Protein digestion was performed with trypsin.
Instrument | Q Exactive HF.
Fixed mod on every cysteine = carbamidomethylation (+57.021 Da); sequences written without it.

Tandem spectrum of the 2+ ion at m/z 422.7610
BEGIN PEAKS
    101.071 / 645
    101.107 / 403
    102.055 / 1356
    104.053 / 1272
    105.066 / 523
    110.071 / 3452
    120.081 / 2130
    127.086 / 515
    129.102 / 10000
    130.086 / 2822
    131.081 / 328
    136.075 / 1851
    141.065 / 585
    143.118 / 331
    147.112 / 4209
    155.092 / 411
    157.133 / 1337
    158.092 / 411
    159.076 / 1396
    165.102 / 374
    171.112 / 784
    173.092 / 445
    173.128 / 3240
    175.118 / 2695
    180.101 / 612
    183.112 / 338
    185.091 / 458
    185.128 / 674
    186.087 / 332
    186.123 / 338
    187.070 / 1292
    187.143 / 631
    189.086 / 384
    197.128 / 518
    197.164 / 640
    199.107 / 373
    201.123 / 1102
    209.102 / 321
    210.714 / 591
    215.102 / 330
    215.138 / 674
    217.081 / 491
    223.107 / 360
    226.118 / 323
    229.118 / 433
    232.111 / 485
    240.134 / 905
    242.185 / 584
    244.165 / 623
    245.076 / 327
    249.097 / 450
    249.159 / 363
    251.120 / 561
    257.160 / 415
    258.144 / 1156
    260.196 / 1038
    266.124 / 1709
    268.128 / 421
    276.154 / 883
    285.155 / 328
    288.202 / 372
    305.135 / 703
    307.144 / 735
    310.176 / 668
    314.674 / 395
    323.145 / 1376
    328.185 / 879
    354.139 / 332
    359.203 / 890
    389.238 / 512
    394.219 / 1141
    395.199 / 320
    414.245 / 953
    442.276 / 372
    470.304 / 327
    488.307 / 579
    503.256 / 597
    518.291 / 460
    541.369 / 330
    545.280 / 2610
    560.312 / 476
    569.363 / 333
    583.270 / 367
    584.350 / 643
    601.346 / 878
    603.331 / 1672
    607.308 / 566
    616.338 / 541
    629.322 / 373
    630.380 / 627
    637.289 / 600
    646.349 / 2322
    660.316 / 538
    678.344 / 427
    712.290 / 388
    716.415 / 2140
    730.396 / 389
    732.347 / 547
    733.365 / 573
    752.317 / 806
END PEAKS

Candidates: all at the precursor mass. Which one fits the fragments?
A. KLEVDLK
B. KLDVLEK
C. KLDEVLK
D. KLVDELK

It's B: KLDVLEK.

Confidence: 99%
Peaks accounted for:
  101.107 a1
  102.055 Imm-E
  129.102 y1-18
  130.086 y1-17
  147.112 y1
  242.185 b2
  258.144 y2-18
  276.154 y2
  389.238 y3
  414.245 precursor-17(2+)
  488.307 y4
  541.369 a5
  569.363 b5
  603.331 y5
  716.415 y6